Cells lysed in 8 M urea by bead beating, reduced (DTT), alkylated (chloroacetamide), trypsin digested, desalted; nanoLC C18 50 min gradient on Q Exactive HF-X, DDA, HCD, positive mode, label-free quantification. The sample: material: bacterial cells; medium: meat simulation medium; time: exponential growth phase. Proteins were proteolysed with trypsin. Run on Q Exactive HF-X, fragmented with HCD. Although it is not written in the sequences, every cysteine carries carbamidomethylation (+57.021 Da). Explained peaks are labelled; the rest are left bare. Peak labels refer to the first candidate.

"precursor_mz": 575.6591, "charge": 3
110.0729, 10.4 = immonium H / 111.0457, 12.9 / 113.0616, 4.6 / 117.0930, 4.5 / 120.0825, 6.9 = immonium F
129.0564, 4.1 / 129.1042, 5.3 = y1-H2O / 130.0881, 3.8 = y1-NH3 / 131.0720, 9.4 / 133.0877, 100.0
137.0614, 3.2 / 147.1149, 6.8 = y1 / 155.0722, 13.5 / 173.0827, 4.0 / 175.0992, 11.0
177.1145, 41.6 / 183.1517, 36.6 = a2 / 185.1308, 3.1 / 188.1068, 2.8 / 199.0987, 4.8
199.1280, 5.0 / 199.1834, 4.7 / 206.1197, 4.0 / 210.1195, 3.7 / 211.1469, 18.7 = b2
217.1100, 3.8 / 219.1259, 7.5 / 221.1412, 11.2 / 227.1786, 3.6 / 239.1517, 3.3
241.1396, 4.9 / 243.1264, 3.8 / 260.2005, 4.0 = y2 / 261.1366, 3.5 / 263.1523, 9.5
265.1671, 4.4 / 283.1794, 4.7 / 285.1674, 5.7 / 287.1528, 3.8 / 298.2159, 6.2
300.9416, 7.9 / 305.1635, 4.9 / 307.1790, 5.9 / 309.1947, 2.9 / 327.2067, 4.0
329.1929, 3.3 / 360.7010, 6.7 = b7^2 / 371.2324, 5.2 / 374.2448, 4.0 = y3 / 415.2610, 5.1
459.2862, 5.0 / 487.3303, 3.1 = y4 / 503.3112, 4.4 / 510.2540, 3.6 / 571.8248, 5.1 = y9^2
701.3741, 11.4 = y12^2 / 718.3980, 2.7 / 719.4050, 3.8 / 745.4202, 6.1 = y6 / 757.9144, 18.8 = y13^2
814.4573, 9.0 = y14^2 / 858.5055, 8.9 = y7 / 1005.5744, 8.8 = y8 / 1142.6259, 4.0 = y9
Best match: PLLGMAHFLEELNLK
Est. probability: 99%
Precursor mass error: +12.9 ppm
Bond coverage: 11 of 14
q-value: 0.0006
From protein: Sugar-phosphatase (yidA, A0AAW9JXU7)
Protein positions: 45-59
Taxon: Carnobacterium maltaromaticum
Precursor neutral mass: 1723.955 Da
Order not shown by the fragments: G4-A6